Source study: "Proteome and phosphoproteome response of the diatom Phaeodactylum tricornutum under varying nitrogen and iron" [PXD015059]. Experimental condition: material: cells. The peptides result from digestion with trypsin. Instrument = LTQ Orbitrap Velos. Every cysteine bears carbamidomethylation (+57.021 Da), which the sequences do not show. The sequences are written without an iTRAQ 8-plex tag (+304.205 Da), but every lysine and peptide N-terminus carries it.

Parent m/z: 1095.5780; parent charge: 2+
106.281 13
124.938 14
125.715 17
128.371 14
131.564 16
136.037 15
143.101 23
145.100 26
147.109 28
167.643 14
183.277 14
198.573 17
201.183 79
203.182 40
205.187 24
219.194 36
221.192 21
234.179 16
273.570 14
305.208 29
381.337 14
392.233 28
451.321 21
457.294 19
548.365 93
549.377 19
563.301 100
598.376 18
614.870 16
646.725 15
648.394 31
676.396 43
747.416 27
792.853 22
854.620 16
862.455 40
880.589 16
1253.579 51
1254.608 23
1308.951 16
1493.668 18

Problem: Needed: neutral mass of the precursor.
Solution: The neutral mass is 2189.141 Da, from (m/z − 1.00728) × 2.

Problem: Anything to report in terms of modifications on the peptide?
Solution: None to report.

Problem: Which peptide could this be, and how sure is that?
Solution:
1. SGNLADEFDFLEPK (confident, 99%)

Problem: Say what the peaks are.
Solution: 305.208 cleaved tag; 392.233 b1; 451.321 y1; 548.365 y2; 563.301 b3; 648.394 a4; 676.396 b4; 747.416 b5; 862.455 b6; 1253.579 b9